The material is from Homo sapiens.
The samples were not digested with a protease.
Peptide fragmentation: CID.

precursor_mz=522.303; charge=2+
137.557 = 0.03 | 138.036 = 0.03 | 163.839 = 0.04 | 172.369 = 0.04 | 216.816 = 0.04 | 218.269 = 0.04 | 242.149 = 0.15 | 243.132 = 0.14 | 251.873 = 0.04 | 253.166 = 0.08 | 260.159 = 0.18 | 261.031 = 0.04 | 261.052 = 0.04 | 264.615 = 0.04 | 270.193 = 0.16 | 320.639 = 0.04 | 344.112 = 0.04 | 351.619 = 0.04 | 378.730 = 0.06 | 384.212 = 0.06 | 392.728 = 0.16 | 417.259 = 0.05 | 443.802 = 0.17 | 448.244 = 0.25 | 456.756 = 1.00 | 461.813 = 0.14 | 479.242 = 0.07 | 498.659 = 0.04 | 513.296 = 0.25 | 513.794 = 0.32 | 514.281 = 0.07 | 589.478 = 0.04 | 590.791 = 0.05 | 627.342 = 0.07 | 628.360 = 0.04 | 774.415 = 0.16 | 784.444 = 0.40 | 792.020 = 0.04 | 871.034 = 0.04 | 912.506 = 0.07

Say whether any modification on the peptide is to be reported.
None.

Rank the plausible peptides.
LRFPNGVQL
Assignment confidence: high

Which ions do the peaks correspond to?
456.756 -> b8^2 | 784.444 -> b7 | 513.794 -> p-NH3^2 | 448.244 -> b8-NH3^2 | 513.296 -> p-H2O^2 | 260.159 -> y2 | 392.728 -> b7^2 | 774.415 -> y7 | 270.193 -> b2 | 242.149 -> y2-H2O | 243.132 -> y2-NH3 | 253.166 -> b2-NH3 | 627.342 -> y6 | 912.506 -> b8 | 384.212 -> b7-NH3^2 | 417.259 -> b3 | 628.360 -> b5